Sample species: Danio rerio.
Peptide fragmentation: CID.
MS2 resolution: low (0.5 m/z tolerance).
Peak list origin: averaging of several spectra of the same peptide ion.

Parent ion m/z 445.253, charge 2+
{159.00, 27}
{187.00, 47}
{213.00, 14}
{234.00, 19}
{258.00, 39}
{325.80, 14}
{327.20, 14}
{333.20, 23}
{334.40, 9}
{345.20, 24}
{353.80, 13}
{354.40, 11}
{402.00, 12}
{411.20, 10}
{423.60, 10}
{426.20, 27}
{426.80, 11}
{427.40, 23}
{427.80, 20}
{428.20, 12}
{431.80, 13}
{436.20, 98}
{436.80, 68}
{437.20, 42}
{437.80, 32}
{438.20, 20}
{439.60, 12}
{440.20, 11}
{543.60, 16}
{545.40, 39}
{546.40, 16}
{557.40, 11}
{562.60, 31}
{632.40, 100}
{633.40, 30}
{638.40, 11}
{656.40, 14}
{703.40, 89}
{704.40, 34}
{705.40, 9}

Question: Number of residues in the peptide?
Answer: The peptide has 9 residues.

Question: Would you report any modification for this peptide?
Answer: No, none to report.

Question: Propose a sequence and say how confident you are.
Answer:
  DAASVLVSK	very strong

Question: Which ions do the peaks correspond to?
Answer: 159.00 a2, 187.00 b2, 234.00 y2, 258.00 b3, 327.20 b4-H2O, 333.20 y3, 345.20 b4, 426.20 b5-H2O, 436.20 precursor-H2O²⁺, 545.40 y5, 546.40 y5 iso1, 557.40 b6, 632.40 y6, 633.40 y6 iso1, 638.40 b7-H2O, 656.40 b7, 703.40 y7, 704.40 y7 iso1

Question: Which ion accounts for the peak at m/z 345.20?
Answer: Peak at m/z 345.20, assigned b4: the first 4 residues (DAAS), charge 1+.

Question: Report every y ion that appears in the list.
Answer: y2, y3, y5, y6 and y7.

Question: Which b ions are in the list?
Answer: b2, b3, b4, b6 and b7.

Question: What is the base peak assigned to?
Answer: At m/z 632.40 the ion is y6, which denotes the last 6 residues (SVLVSK), charge 1+.